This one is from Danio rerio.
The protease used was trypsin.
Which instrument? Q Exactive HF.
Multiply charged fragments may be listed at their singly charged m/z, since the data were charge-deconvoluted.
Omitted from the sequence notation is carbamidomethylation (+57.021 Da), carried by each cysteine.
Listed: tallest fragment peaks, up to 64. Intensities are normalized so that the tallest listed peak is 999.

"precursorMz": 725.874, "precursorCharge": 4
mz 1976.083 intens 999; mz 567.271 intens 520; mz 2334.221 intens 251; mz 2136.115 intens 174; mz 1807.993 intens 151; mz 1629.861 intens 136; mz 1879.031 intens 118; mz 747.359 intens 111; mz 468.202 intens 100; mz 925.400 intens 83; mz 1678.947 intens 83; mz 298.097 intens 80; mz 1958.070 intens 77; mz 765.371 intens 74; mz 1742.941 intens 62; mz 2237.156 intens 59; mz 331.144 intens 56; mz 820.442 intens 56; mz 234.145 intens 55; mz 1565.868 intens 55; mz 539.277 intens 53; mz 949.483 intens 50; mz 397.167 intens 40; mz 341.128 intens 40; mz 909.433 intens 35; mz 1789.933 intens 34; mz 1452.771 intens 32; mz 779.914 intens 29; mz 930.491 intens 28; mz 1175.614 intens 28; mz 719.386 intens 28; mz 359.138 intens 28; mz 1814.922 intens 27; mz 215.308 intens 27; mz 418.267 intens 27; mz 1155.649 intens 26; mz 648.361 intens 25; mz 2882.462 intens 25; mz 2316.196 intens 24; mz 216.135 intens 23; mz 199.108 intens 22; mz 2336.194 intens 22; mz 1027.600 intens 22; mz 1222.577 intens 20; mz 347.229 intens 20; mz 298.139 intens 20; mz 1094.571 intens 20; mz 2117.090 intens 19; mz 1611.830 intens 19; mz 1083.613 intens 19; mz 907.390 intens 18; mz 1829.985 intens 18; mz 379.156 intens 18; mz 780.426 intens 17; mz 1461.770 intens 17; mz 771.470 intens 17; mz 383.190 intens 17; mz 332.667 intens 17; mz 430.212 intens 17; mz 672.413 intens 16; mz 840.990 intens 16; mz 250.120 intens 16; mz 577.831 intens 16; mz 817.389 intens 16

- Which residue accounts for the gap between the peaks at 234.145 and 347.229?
  For a gap of 113.084, the match is leucine or isoleucine (L/I), with residue mass 113.084.

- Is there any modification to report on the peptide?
  No, none.

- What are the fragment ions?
  234.145 y2; 347.229 y3; 418.267 y4; 648.361 y6; 719.386 y7; 820.442 y8; 949.483 y9; 1452.771 y13; 1565.868 y14; 1678.947 y15; 1807.993 y16; 1879.031 y17; 1976.083 y18; 2136.115 y19; 2237.156 y20; 2334.221 y21; 298.097 b2; 397.167 b3; 468.202 b4; 567.271 b5; 332.667 b6^2; 765.371 b7; 383.190 b7^2; 925.400 b8; 216.135 y2-H2O; 1958.070 y18-H2O; 2316.196 y21-H2O; 379.156 b3-H2O; 747.359 b7-H2O; 907.390 b8-H2O; 539.277 a5; 199.108 int. PT; 298.139 int. PAE; 331.144 int. CVA; 341.128 int. PTC-H2O; 359.138 int. PTC; 430.212 int. CVAV

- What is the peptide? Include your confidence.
  1. HCVAVPTCPAELLRPIHETATEAISK: 99%